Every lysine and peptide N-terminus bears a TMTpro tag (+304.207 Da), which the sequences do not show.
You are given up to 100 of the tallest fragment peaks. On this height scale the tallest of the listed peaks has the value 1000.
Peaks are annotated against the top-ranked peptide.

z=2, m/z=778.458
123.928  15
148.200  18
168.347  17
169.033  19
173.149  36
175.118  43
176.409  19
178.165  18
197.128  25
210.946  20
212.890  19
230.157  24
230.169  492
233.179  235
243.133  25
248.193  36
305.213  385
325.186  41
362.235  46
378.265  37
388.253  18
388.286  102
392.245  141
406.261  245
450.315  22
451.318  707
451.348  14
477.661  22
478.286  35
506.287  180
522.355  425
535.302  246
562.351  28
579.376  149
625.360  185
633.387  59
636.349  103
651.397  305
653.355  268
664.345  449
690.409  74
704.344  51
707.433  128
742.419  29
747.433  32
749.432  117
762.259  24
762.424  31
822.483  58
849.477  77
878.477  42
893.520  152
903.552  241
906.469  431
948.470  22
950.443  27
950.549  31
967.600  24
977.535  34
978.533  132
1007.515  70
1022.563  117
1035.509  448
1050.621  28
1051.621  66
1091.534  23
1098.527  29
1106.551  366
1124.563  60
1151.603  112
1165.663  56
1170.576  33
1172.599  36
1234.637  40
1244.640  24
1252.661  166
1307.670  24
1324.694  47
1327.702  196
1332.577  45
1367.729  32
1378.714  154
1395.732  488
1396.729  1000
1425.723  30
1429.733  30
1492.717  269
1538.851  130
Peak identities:
305.213 cleaved tag
325.186 PVQ internal
392.245 b1
451.318 y1
506.287 b2
562.351 y2-17
579.376 y2
625.360 a3
653.355 b3
690.409 y3-17
707.433 y3
849.477 b5
903.552 y5
977.535 b6
1050.621 y6
Possible sequences:
  SNFPVQQK - 0.99
PTMs: only the fixed ones; Monoisotopic mass: 1554.9015 Da; Intensity explained: 24%; Cleavages seen: 6 of 7; Source protein: Trifunctional purine biosynthetic protein adenosine-3 (Gart, Q64737); Taxon: Mus musculus; Observed mass: 1554.901 Da; Residues whose order the peaks leave open: P4-V5

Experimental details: Derived from Mus musculus. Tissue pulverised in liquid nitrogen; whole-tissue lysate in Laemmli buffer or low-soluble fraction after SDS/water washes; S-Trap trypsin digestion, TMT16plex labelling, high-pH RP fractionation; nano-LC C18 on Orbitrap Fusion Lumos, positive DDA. Recorded for this sample: strain: C57BL/6J; genotype: wild type; mixed in run: ages 6, 15, 24 and 30 months. The proteins had been digested by trypsin. Source instrument: Orbitrap Fusion Lumos.